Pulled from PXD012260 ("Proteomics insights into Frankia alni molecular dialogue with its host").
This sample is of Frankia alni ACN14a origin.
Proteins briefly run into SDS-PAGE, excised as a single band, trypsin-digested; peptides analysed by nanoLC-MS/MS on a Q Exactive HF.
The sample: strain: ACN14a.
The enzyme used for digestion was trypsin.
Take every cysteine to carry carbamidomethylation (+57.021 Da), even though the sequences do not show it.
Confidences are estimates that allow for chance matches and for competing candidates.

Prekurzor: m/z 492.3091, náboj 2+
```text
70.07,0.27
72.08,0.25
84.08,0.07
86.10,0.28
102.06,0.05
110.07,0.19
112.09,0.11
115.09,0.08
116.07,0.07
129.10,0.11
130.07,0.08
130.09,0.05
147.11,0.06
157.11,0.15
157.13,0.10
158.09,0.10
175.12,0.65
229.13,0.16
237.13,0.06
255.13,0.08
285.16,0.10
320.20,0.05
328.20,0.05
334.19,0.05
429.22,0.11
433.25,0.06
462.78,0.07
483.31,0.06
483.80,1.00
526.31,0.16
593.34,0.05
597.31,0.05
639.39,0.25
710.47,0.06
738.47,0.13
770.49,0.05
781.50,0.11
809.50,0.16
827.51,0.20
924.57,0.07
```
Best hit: RGAAVALVAR
How sure: 99%
Close rivals: none close
Mods: none | Elemental formula: C42H78N16O11 | Calculated mass: 982.6036 Da | Mass error: +0.1 ppm | Intensity explained: 70% | Protein: Clavaldehyde dehydrogenase (cad, Q0RGK7) | Residues: 26-35 | Taxon: Frankia alni | Order taken from the database: A4-A6
Marked peaks:
72.08 → imm. V
86.10 → imm. L/I
112.09 → imm. R-NH3
157.11 → y1-H2O+
158.09 → y1-NH3+
175.12 → y1+
229.13 → y2-NH3+
285.16 → b3+
320.20 → b7++
328.20 → y3-NH3+
483.31 → precursor-H2O++
483.80 → precursor-NH3++
526.31 → b6+
639.39 → b7+
710.47 → a8+
738.47 → b8+
770.49 → y8+
781.50 → a9+
809.50 → b9+
827.51 → y9+